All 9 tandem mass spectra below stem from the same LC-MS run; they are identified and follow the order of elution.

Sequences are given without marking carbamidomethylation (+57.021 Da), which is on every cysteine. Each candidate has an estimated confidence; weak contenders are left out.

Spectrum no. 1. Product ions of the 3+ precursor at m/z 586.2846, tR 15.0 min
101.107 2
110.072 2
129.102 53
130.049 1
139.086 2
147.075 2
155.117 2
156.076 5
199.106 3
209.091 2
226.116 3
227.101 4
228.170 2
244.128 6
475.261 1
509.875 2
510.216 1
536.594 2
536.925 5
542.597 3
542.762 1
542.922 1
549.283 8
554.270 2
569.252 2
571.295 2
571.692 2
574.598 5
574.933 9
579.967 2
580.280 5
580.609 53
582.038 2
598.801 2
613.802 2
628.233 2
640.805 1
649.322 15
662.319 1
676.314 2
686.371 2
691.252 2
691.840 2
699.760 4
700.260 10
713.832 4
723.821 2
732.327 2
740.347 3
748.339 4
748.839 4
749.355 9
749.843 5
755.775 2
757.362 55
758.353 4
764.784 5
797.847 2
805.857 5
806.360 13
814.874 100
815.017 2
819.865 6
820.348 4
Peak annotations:
m/z 549.28: y8++
m/z 613.80: y9++
m/z 649.32: y10++
m/z 757.36: y12++
m/z 814.87: y13++
m/z 244.13: b2+
m/z 640.81: y10-NH3++
m/z 748.84: y12-NH3++
m/z 805.86: y13-H2O++
m/z 806.36: y13-NH3++
m/z 226.12: b2-H2O+
m/z 227.10: b2-NH3+
m/z 598.80: b10-NH3++
m/z 101.11: a1+
m/z 580.28: precursor-H2O+++
m/z 580.61: precursor-NH3+++
m/z 110.07: immonium H
Possible identities: {"KDSEAELQRRHEQM": 0.90}

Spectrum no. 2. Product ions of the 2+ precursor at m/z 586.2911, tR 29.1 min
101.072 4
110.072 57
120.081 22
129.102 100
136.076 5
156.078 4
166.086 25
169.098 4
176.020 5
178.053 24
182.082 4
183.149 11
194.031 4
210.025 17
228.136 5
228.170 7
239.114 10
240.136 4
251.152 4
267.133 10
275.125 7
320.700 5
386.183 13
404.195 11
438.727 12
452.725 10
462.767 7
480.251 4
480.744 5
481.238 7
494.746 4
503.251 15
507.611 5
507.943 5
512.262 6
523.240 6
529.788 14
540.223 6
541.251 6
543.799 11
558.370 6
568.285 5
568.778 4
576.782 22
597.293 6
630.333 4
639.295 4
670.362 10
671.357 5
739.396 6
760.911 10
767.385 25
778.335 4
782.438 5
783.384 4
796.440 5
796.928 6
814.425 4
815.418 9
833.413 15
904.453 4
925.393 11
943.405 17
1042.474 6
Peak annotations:
m/z 166.09: y1+
m/z 267.13: y2+
m/z 404.20: y3+
m/z 541.25: y4+
m/z 783.38: y6+
m/z 943.41: y7+
m/z 1042.47: y8+
m/z 228.17: b2+
m/z 630.33: b5+
m/z 767.39: b6+
m/z 904.45: b7+
m/z 452.73: b7++
m/z 503.25: b8++
m/z 386.18: y3-H2O+
m/z 523.24: y4-H2O+
m/z 925.39: y7-H2O+
m/z 576.78: precursor-H2O++
m/z 239.11: int. HT
m/z 275.13: int. HH
m/z 540.22: int. CIEH
m/z 110.07: immonium H
m/z 120.08: immonium F
Possible identities: {"KVCIEHHTF picked at isotope +1": 0.99}

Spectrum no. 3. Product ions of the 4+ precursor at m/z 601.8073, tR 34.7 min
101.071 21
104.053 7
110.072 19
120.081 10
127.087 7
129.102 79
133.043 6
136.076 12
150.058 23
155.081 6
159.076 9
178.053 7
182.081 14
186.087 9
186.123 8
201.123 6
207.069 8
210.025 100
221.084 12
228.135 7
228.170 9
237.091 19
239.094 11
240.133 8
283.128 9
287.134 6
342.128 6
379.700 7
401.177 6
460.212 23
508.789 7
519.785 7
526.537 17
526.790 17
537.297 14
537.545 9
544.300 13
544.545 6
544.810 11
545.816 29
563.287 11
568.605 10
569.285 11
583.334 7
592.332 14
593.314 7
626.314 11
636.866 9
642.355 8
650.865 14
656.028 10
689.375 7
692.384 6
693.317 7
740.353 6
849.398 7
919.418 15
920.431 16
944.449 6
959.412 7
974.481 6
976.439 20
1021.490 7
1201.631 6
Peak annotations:
m/z 150.06: y1+
m/z 237.09: y2+
m/z 693.32: y6+
m/z 919.42: y8+
m/z 460.21: y8++
m/z 976.44: y9+
m/z 228.17: b2+
m/z 508.79: b10++
m/z 537.30: b11++
m/z 650.87: b13++
m/z 959.41: y9-NH3+
m/z 642.36: b13-NH3++
m/z 287.13: int. TGQ
m/z 342.13: int. PED
m/z 101.07: immonium Q
m/z 104.05: immonium M
Possible identities: {"VKNTSKGTVTGQVQGPEDKVNSM": 0.90}

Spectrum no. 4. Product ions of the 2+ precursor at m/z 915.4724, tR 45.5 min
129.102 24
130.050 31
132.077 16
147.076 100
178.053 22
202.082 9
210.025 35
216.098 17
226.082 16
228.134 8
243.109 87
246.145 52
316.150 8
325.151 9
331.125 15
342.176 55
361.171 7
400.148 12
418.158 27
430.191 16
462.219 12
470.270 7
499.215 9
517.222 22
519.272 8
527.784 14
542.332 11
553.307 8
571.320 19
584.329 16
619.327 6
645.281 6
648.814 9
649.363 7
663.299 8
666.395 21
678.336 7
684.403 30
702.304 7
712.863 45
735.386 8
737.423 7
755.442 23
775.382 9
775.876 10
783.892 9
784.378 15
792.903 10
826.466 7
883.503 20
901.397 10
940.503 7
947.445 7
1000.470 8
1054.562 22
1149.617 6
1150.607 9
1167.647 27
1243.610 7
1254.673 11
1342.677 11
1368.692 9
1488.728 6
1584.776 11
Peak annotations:
m/z 147.08: y1+
m/z 246.15: y2+
m/z 361.17: y3+
m/z 462.22: y4+
m/z 663.30: y6+
m/z 947.45: y9+
m/z 243.11: b2+
m/z 342.18: b3+
m/z 470.27: b4+
m/z 571.32: b5+
m/z 684.40: b6+
m/z 755.44: b7+
m/z 883.50: b8+
m/z 1054.56: b10+
m/z 527.78: b10++
m/z 1167.65: b11+
m/z 584.33: b11++
m/z 1254.67: b12+
m/z 735.39: b14++
m/z 792.90: b15++
m/z 130.05: y1-NH3+
m/z 228.13: y2-H2O+
m/z 645.28: y6-H2O+
m/z 226.08: b2-NH3+
m/z 325.15: b3-NH3+
m/z 553.31: b5-H2O+
m/z 666.40: b6-H2O+
m/z 737.42: b7-H2O+
m/z 519.27: b10-NH3++
m/z 1150.61: b11-NH3+
m/z 619.33: b12-NH3++
m/z 783.89: b15-H2O++
m/z 784.38: b15-NH3++
m/z 202.08: int. SN
m/z 216.10: int. NT
m/z 316.15: int. TDV
m/z 331.13: int. NTD
m/z 418.16: int. SNTD
m/z 430.19: int. NTDV
Possible identities: {"NQVKTIAQGNLSNTDVQ": 0.99}

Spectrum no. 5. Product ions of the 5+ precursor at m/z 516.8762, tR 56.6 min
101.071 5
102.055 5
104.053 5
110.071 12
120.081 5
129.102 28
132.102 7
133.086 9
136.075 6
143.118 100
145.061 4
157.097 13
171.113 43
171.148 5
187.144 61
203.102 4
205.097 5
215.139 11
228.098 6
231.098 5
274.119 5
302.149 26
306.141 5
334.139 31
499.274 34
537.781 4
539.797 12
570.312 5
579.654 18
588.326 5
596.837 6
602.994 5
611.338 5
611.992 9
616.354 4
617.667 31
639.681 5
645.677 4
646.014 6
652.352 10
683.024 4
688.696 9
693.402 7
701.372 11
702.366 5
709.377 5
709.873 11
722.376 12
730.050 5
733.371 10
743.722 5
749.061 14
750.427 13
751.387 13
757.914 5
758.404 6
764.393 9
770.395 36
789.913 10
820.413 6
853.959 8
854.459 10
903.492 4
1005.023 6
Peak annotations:
m/z 205.10: y1+
m/z 302.15: y2+
m/z 820.41: y6+
m/z 733.37: y12++
m/z 789.91: y13++
m/z 853.96: y14++
m/z 903.49: y15++
m/z 645.68: y16+++
m/z 688.70: y17+++
m/z 722.38: y18+++
m/z 751.39: y19+++
m/z 770.40: y20+++
m/z 171.11: b2+
m/z 701.37: y12-CH4SO++
m/z 757.91: y13-CH4SO++
m/z 143.12: a2+
m/z 101.07: immonium Q
m/z 102.06: immonium E
m/z 104.05: immonium M
m/z 136.08: immonium Y
m/z 646.01: y16+++ 13C
m/z 854.46: y14++ 13C
Possible identities: {"AVVGSTEEVKIGNKM[Oxidation]AKARQYPW picked at isotope +2": 0.99}

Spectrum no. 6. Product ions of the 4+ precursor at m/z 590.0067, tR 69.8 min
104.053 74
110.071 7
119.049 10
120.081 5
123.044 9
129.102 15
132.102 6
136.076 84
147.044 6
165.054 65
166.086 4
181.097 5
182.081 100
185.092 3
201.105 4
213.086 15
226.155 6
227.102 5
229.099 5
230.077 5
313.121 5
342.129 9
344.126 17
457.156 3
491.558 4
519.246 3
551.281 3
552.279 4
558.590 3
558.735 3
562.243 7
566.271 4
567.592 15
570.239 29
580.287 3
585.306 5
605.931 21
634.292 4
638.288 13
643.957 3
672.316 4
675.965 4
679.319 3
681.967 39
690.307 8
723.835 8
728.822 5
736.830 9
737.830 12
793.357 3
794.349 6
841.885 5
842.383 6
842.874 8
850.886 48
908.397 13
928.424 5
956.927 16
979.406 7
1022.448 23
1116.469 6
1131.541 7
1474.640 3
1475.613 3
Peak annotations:
m/z 182.08: y1+
m/z 313.12: y2+
m/z 229.10: b2+
m/z 344.13: b3+
m/z 928.42: b8+
m/z 1474.64: b13+
m/z 737.83: b13++
m/z 850.89: b15++
m/z 567.59: b15+++
m/z 908.40: b16++
m/z 605.93: b16+++
m/z 1022.45: b18++
m/z 681.97: b18+++
m/z 728.82: b13-H2O++
m/z 201.11: a2+
m/z 185.09: int. PD-CO
m/z 213.09: int. PD
m/z 226.16: int. PK
m/z 227.10: int. PE
m/z 342.13: int. PED
m/z 570.24: int. PEDID
m/z 585.31: int. PKLMD
m/z 104.05: immonium M
m/z 110.07: immonium H
m/z 136.08: immonium Y
Possible identities: {"MPDPKLMDHGQSHPEDIDMY picked at isotope +1": 0.90}

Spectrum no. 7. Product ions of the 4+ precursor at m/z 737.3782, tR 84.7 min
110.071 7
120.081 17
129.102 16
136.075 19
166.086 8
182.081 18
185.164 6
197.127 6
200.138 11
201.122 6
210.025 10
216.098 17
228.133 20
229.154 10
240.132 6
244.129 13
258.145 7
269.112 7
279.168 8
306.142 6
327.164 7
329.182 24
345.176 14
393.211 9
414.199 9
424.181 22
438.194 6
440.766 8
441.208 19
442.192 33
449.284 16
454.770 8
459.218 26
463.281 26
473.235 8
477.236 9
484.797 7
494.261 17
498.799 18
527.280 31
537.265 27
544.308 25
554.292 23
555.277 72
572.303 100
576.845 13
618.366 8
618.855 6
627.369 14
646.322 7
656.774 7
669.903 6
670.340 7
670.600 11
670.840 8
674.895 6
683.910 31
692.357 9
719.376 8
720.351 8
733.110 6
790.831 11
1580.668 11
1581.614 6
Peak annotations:
m/z 182.08: y1+
m/z 269.11: y2+
m/z 1580.67: y13+
m/z 790.83: y13++
m/z 463.28: b8++
m/z 498.80: b9++
m/z 576.85: b11++
m/z 627.37: b12++
m/z 683.91: b13++
m/z 454.77: b8-NH3++
m/z 618.37: b12-H2O++
m/z 618.86: b12-NH3++
m/z 733.11: precursor-NH3++++
m/z 228.13: int. VAG
m/z 240.13: int. GVT-H2O
m/z 258.15: int. GVT
m/z 329.18: int. AGVT
m/z 473.24: int. PVFE
m/z 110.07: immonium H
m/z 120.08: immonium F
m/z 136.08: immonium Y
Possible identities: {"IRAKKDNVAGVTLPVFEHYHEGTDSY": 0.90}

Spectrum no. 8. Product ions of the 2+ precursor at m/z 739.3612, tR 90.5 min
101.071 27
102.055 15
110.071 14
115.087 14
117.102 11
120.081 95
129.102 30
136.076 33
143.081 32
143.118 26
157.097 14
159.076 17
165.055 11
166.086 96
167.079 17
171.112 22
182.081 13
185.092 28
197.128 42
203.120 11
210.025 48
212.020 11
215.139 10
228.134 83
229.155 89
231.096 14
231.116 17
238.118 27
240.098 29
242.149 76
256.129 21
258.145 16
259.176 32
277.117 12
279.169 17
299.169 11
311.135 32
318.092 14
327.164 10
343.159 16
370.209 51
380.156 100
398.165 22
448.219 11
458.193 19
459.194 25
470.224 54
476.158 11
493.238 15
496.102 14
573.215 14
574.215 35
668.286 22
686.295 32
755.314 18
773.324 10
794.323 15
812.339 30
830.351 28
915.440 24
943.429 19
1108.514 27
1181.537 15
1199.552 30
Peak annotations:
m/z 166.09: y1+
m/z 279.17: y2+
m/z 1108.51: y11+
m/z 143.08: b2+
m/z 242.15: b3+
m/z 370.21: b4+
m/z 1199.55: b13+
m/z 1181.54: b13-H2O+
m/z 115.09: a2+
m/z 258.15: int. GSL
m/z 299.17: int. AVQ
m/z 470.22: int. PGSLD
m/z 101.07: immonium Q
m/z 102.06: immonium E
m/z 120.08: immonium F
Possible identities: {"AAVQPGSLDSESGIF": 0.90}

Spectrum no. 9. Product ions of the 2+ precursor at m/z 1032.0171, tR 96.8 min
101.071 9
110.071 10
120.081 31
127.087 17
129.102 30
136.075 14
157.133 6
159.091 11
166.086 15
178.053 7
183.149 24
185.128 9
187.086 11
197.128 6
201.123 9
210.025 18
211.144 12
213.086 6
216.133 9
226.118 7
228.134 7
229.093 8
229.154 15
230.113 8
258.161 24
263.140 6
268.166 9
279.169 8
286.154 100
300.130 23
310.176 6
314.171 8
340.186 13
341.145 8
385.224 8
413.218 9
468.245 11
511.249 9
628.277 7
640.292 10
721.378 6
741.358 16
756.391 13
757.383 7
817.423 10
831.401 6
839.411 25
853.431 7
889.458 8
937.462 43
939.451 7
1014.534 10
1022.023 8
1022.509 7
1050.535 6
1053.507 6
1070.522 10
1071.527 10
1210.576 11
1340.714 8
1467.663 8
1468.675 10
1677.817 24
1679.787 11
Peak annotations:
m/z 310.18: y2+
m/z 511.25: y4+
m/z 640.29: y5+
m/z 937.46: y8+
m/z 1050.54: y9+
m/z 1210.58: y10+
m/z 1467.66: y12+
m/z 1677.82: y14+
m/z 839.41: y14++
m/z 286.15: b2+
m/z 385.22: b3+
m/z 258.16: a2+
m/z 1022.51: precursor-H2O++
m/z 340.19: int. PIE
m/z 468.25: int. PIEQ
m/z 628.28: int. PIEQC
m/z 741.36: int. PIEQCL
m/z 101.07: immonium Q
m/z 136.08: immonium Y
m/z 159.09: immonium W
m/z 1468.68: y12+ 13C
Possible identities: {"VWVPIEQCLPSLENSKY picked at isotope +1": 0.99}

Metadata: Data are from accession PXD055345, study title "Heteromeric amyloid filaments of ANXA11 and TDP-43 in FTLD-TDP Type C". Species: Homo sapiens. Experimental condition: material: prefrontal cortex, sarkosyl-insoluble filament extract; clinical group: FTLD-TDP type C; extract: sarkosyl-insoluble, chymotrypsin digest; fraction: 2. Peptides were generated by digestion with chymotrypsin. MS2 spectra: HCD, acquired on Q Exactive Plus.